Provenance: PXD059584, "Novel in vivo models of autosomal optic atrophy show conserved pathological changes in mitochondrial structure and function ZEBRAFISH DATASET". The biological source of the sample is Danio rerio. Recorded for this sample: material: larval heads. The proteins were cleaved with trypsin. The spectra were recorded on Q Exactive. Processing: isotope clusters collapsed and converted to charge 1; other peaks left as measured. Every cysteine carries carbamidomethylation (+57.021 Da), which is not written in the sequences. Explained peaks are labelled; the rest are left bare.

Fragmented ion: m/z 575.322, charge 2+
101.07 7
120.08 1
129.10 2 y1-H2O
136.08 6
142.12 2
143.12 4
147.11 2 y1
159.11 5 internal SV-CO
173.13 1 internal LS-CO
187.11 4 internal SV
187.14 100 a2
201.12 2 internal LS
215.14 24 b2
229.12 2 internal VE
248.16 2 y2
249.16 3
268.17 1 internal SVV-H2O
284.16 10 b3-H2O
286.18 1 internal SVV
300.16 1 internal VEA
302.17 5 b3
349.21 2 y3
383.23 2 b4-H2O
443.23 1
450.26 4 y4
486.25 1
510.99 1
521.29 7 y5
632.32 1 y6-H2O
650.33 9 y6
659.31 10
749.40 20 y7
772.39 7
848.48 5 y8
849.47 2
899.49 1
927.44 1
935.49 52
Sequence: TLSVVEATTTK
Reliability: high
Modified residues: none; Chemical formula: C49H88N12O19; Calculated mass: 1148.6289 Da; Bond coverage: 9 of 10; Organism: Danio rerio; Measured neutral mass: 1148.629 Da